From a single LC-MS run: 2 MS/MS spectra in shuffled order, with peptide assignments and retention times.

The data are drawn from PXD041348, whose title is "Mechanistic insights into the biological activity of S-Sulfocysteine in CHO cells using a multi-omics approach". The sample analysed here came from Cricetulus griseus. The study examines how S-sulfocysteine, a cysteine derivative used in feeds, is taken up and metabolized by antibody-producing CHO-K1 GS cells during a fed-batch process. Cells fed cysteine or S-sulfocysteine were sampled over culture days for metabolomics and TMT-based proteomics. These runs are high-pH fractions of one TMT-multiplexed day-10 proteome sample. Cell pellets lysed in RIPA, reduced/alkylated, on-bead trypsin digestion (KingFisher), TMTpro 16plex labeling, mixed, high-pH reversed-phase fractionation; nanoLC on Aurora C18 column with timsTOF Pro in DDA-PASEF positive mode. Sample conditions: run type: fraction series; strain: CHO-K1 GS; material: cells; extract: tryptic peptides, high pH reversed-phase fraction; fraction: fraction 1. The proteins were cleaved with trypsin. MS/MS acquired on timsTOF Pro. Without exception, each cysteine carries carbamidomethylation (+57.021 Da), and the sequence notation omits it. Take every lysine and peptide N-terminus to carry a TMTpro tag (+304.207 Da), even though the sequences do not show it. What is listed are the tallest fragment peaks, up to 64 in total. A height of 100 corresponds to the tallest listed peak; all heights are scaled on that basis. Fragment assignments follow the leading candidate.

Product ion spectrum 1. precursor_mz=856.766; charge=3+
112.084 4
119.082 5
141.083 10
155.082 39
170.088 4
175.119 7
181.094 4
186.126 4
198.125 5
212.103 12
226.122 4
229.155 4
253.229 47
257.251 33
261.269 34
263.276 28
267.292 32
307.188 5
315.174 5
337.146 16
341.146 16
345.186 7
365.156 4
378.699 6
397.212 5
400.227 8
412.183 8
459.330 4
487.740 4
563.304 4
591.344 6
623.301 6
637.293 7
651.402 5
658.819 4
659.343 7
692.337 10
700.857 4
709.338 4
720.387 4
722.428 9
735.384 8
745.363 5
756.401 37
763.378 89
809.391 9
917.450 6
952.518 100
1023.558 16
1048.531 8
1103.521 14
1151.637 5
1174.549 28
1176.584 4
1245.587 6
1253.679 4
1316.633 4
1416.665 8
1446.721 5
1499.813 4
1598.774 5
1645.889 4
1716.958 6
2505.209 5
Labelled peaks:
155.082  int(PG)
175.119  y1+
212.103  int(PGG)
341.146  int(PGGE)
378.699  y8++
400.227  y4+
412.183  int(PGGEA)
563.304  b2+
659.343  y7+
692.337  b3+
735.384  a4+
745.363  b4-H2O+
756.401  y8+
763.378  b4+
917.450  b6+
952.518  y10+
1023.558  y11+
1103.521  b8+
1151.637  y12+
1174.549  b9+
1245.587  b10+
1316.633  b11+
1598.774  b14-H2O+
Rank 1: EEEAPGGEAAATQAPVPTSAPGAR
How sure: 99%
Other contenders: none
Likely co-fragmented peptide: QSAEEQAQAQAQAQAAAEK, 3+, precursor 856.12. Ions: b3+ 591.344, y3+ 651.402, b4+ 720.387, b8+ 1176.584
RT: 79.2 min

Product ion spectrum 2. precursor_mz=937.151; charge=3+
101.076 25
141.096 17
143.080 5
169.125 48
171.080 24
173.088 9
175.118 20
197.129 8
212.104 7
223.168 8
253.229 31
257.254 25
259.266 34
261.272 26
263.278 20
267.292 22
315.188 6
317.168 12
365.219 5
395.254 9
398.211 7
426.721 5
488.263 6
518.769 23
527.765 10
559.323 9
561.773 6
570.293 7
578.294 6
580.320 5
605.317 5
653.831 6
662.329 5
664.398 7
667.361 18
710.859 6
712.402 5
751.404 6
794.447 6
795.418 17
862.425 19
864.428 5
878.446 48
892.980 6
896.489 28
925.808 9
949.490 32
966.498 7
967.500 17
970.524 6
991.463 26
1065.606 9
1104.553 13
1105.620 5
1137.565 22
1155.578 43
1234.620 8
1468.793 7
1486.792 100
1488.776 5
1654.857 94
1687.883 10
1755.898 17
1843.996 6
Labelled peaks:
175.118  y1+
197.129  int(PV)
365.219  int(PAPV)
559.323  y5+
580.320  b3+
667.361  b4+
795.418  b5+
862.425  y8+
878.446  y17++
949.490  b7-H2O+
967.500  b7+
991.463  y9+
1104.553  y10+
1137.565  b9-H2O+
1155.578  b9+
1234.620  b10-H2O+
1468.793  y14-H2O+
1486.792  y14+
1654.857  y16+
1687.883  b15-H2O+
1755.898  y17+
Rank 1: SSTSQTASTPAPVSVIESTDAIEAR
How sure: 99%
Other contenders: none
RT: 118.4 min